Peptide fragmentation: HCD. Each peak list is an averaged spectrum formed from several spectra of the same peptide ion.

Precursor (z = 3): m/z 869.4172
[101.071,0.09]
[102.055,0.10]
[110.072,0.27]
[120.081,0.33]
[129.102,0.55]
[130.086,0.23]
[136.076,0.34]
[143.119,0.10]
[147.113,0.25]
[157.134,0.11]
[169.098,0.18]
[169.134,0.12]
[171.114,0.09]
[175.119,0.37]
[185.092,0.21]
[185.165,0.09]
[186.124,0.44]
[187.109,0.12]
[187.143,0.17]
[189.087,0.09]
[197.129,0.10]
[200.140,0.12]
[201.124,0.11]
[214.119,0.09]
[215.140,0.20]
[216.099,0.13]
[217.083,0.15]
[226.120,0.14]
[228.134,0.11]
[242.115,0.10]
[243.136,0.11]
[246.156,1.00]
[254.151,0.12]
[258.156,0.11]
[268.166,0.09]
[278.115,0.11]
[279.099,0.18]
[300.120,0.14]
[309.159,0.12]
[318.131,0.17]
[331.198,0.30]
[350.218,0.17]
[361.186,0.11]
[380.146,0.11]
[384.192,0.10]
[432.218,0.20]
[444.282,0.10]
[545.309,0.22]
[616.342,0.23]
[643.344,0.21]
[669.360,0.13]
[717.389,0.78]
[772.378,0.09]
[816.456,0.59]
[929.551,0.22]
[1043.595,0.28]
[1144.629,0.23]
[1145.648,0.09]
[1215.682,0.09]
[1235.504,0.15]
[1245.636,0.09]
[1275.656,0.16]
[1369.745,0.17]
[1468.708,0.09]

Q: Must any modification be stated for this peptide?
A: Yes, the peptide carries oxidation on M9.

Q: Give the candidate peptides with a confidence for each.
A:
1. TDGKPAVCM[+15.9949]ACSGPGATNLVTAIADAR, probability 0.98

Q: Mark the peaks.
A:
ion	m/z
int(AV-CO)	143.119
int(PA)	169.098
int(AV)	171.114
y1+	175.119
int(GK)	186.124
a2+	189.087
int(NL-CO)	200.140
int(VT)	201.124
int(TN)	216.099
b2+	217.083
int(PGA)	226.120
int(NL)	228.134
int(SGP)	242.115
y2+	246.156
int(PAV)	268.166
y3+	361.186
b4-H2O+	384.192
y4+	432.218
y5+	545.309
y6+	616.342
b7+	669.360
y7+	717.389
b8+	772.378
y8+	816.456
y9+	929.551
y10+	1043.595
y11+	1144.629
y11+ 13C	1145.648
y12+	1215.682
y14+	1369.745

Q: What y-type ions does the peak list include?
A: y1, y2, y3, y4, y5, y6, y7, y8, y9, y10, y11, y12 and y14.

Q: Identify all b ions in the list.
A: b2, b7 and b8.

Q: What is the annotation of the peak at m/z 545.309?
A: The m/z 545.309 peak is y5+, meaning the last 5 residues (IADAR), charge 1+.

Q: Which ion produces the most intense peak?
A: That's y2+ at m/z 246.156, in other words the last 2 residues (AR), charge 1+.